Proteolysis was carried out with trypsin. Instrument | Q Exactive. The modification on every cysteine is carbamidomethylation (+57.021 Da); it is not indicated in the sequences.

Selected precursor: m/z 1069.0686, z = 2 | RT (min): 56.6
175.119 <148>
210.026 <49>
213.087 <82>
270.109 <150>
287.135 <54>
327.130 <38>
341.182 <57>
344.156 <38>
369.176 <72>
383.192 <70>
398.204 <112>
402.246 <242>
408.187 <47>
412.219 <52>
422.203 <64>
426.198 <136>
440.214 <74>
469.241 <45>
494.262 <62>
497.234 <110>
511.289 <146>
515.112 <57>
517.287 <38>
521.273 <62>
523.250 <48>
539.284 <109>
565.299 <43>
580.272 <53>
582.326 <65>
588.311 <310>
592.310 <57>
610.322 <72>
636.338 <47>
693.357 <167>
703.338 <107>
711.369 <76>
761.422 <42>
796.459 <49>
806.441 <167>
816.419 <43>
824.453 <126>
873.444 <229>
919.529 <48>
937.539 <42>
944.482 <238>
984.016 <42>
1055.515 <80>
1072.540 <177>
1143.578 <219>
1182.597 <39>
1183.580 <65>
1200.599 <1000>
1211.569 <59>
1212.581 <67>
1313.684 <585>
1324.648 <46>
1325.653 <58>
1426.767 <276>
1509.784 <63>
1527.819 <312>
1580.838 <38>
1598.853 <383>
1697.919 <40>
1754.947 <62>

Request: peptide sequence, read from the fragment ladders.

From precursor m/z 1069.0686 and charge 2+, the neutral mass comes to 2136.123 Da.

From the C-terminus, the y series, with water plus one proton (19.018) as its origin:
y1 175.119: +156.101 = R
y3 402.246: +227.127 = a gap consistent with A + R, or L/I + N, or Q + V
y? 588.311: +186.065 = a gap consistent with W, or A + D, or E + G
y? 703.338: +115.027 = D
y? 816.419: +113.081 = L/I
y? 873.444: +57.025 = G
y? 944.482: +71.038 = A
y? 1072.540: +128.058 = Q
y? 1143.578: +71.038 = A
y? 1200.599: +57.021 = G
y? 1313.684: +113.085 = L/I
y? 1426.767: +113.083 = L/I
y? 1527.819: +101.052 = T
y? 1598.853: +71.034 = A
y? 1697.919: +99.066 = V
y? 1754.947: +57.028 = G
Difference between MH+ and the last y ion: 382.18 = residues left unassigned

The b series is read from the N-terminus and starts from a proton (1.007):
b? 383.192: +382.185 = residues left unassigned
b? 440.214: +57.022 = G
b? 539.284: +99.070 = V
b? 610.322: +71.038 = A
b? 711.369: +101.047 = T
b? 824.453: +113.084 = L/I
b? 937.539: +113.086 = L/I

So far the sequence reads <382.185>GVATLLGAQAGLD<186.065><227.127>R, with masses in place of the unread parts. Any L could be I.

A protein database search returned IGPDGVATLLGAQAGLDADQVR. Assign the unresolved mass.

382.185 Da is IGPD, whose residues add up to 382.185.
186.065 Da is AD, whose residues add up to 186.064.
227.127 Da is QV, whose residues add up to 227.127.
Whole peptide: calculated 2136.117 Da, measured 2136.123.

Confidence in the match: very strong, 99%
Fragment ions:
175.119: y1
213.087: internal-PD
270.109: internal-GPD
327.130: internal-GPDG
369.176: internal-PDGV
383.192: b4
402.246: y3
412.219: a5
422.203: b5-H2O
440.214: b5
511.289: a6
521.273: b6-H2O
539.284: b6
582.326: a7
588.311: y5
592.310: b7-H2O
610.322: b7
693.357: b8-H2O
703.338: y6
711.369: b8
796.459: a9
806.441: b9-H2O
816.419: y7
824.453: b9
873.444: y8
919.529: b10-H2O
937.539: b10
944.482: y9
984.016: y20²⁺
1055.515: y10-NH3
1072.540: y10
1143.578: y11
1182.597: y12-H2O
1183.580: y12-NH3
1200.599: y12
1313.684: y13
1426.767: y14
1527.819: y15
1580.838: y16-H2O
1598.853: y16
1697.919: y17
1754.947: y18